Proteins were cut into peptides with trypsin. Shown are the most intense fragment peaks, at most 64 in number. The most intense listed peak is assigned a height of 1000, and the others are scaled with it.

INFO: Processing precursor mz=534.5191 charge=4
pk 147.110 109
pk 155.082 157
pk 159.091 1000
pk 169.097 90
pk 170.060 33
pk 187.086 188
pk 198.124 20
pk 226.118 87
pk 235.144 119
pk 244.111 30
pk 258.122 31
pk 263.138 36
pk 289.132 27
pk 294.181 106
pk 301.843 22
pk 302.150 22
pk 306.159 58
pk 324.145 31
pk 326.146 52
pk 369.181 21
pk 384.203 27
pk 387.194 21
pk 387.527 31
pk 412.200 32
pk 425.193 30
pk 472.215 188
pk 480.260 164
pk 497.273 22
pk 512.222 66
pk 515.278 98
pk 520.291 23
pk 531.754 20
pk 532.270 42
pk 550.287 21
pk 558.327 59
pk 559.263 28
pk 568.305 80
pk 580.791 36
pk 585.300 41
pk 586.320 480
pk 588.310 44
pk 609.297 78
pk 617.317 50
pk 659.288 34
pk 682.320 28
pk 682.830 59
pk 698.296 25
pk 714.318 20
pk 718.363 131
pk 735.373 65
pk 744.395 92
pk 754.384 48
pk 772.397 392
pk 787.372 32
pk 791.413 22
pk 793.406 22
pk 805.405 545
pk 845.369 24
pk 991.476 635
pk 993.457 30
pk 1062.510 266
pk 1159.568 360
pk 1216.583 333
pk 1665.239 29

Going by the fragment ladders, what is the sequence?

The uncharged mass of the precursor at m/z 534.5191 (4+) is 2134.047 Da.

y ladder (C-terminus first), start = water + proton (19.018):
y1 147.110: +128.092 = K
y2 294.181: +147.071 = F
y3 480.260: +186.079 = W
y4 617.317: +137.057 = H
y5 718.363: +101.046 = T
y6 805.405: +87.042 = S
y7 991.476: +186.071 = W
y8 1062.510: +71.034 = A
y9 1159.568: +97.058 = P
y10 1216.583: +57.015 = G
Remainder from the last y ion to MH+: 918.47 = residues not identified by this step

b ions: N-terminus first, starting mass one proton (1.007):
b(n) 515.278: +514.271 = residues not identified by this step
b(n) 586.320: +71.042 = A
b(n) 772.397: +186.077 = W

Between the cleavages of b 772.397 and y 1216.583, by the precursor mass: 147.08 = F

The steps fix [514.271 Da]AWFGPAWSTHWFK, where a mass stands for residues that they leave open.

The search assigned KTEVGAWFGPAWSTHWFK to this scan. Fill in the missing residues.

514.271 = KTEVG (calculated 514.275)
Peptide mass: 2134.042 Da (calculated).

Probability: 99%
Identified fragments: 159.091 (immonium W), 991.476 (y7), 805.405 (y6), 586.320 (b6), 772.397 (b7), 1159.568 (y9), 1216.583 (y10), 1062.510 (y8), 480.260 (y3), 155.082 (internal GP), 718.363 (y5), 147.110 (y1), 294.181 (y2), 515.278 (b5), 169.097 (internal PA), 226.118 (internal GPA), 568.305 (b6-H2O), 512.222 (internal WSTH), 558.327 (a6), 326.146 (internal STH), 617.317 (y4), 754.384 (b7-H2O), 324.145 (internal HW), 387.527 (y9(3+)+i), 258.122 (internal AW), 425.193 (internal THW), 682.320 (y11(2+)), 497.273 (b5-H2O), 302.150 (internal FGP), 387.194 (y9(3+)), 531.754 (y8(2+))